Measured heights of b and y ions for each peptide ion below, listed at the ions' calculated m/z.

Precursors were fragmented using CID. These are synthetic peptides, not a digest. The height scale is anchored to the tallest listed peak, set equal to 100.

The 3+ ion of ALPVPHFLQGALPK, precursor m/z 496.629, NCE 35
[
652.380 [100] y(12)++
185.128 [6] b(2)
554.319 [2] y(10)++
603.853 [1] y(11)++
478.302 [1] b(5)
381.250 [1] b(4)
613.367 [1] y(6)
244.166 [1] y(2)
438.261 [1] b(8)++
282.181 [1] b(3)
363.729 [1] y(7)++
243.158 [1] y(5)++
485.308 [1] y(5)
1060.594 [1] b(10)
357.250 [1] y(3)
708.922 [1] y(13)++
873.519 [1] y(8)
726.451 [1] y(7)
530.801 [1] b(10)++
147.113 [1] y(1)
179.128 [1] y(3)++
502.290 [1] b(9)++
762.430 [1] b(7)
428.287 [1] y(4)
]

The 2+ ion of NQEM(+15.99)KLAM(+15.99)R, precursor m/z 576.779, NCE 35
[
910.448 [100] y(7)
506.276 [99] y(4)
393.191 [83] y(3)
781.406 [69] y(6)
243.109 [61] b(2)
519.757 [52] y(8)++
519.187 [50] b(4)
372.151 [47] b(3)
634.370 [46] y(5)
760.366 [36] b(6)
455.728 [23] y(7)++
322.154 [22] y(2)
831.403 [20] b(7)
978.438 [18] b(8)
647.282 [15] b(5)
175.119 [15] y(1)
391.207 [9] y(6)++
416.205 [7] b(7)++
324.145 [2] b(5)++
380.687 [1] b(6)++
1038.507 [1] y(8)
]

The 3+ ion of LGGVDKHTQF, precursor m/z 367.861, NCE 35
[
494.746 [100] y(9)++
466.235 [19] y(8)++
330.677 [8] y(5)++
171.113 [5] b(2)
468.749 [4] b(9)++
166.086 [3] y(1)
442.230 [2] b(5)
570.325 [1] b(6)
437.725 [1] y(7)++
395.193 [1] y(3)
285.666 [1] b(6)++
404.719 [1] b(8)++
388.190 [1] y(6)++
294.145 [1] y(2)
660.346 [1] y(5)
775.373 [1] y(6)
354.195 [1] b(7)++
327.203 [1] b(4)
228.134 [1] b(3)
532.251 [1] y(4)
808.431 [1] b(8)
707.383 [1] b(7)
874.442 [1] y(7)
]

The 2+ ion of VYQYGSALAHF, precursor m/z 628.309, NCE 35
[
865.420 [100] y(8)
702.357 [84] y(7)
391.198 [51] b(3)
993.479 [46] y(9)
611.282 [42] b(5)
263.139 [37] b(2)
545.769 [36] b(10)++
554.261 [32] b(4)
578.775 [28] y(10)++
487.266 [28] y(4)
558.303 [25] y(5)
374.182 [23] y(3)
645.336 [19] y(6)
303.145 [12] y(2)
882.436 [10] b(8)
769.352 [10] b(7)
953.473 [7] b(9)
698.314 [6] b(6)
1090.532 [5] b(10)
1156.542 [1] y(10)
323.171 [1] y(6)++
433.214 [1] y(8)++
]